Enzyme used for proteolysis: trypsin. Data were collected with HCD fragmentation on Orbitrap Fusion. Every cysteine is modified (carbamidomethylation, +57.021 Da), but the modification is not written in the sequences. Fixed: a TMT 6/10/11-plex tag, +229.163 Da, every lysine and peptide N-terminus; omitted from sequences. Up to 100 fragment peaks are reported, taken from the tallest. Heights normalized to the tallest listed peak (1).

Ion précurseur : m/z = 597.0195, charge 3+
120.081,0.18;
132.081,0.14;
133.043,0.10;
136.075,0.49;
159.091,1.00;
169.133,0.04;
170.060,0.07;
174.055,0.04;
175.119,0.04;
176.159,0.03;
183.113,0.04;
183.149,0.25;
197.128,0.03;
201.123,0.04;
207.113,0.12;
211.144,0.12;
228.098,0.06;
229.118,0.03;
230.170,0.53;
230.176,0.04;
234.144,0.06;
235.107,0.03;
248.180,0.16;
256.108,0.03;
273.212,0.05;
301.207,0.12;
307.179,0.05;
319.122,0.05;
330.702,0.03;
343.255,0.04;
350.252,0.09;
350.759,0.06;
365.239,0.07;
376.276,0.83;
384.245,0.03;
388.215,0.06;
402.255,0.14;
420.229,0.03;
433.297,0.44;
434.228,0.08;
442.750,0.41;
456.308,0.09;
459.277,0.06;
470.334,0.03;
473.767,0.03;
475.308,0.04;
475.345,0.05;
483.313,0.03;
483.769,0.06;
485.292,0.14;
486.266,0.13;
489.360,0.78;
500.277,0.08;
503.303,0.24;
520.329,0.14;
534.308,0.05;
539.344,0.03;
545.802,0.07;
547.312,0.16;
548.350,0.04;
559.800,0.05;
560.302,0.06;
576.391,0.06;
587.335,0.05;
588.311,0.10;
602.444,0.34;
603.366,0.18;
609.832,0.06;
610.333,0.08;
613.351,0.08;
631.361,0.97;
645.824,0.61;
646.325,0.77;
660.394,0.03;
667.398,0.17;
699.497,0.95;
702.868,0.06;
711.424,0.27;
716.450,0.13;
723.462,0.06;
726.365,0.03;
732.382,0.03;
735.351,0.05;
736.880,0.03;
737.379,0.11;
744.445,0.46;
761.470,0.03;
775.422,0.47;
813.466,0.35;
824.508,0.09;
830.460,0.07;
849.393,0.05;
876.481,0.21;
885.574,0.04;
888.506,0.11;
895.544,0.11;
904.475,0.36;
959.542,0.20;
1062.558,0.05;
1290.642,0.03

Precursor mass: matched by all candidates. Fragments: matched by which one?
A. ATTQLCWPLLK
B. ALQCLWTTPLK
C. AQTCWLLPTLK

Option: A; peptide: ATTQLCWPLLK. For the b and y ions, the match counts are 12 for A, 3 for B and 3 for C.

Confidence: 0.99
Ion assignments: 133.043 imm C(cam); 159.091 imm W; 183.149 int PL-CO; 211.144 int PL; 230.170 cleaved tag; 273.212 a1; 301.207 b1; 350.252 y4 2+; 376.276 y1; 384.245 b2-H2O; 402.255 b2; 475.308 a3; 485.292 b3-H2O; 489.360 y2; 503.303 b3; 602.444 y3; 603.366 a4; 613.351 b4-H2O; 631.361 b4; 699.497 y4; 716.450 a5; 744.445 b5; 876.481 a6; 885.574 y5; 904.475 b6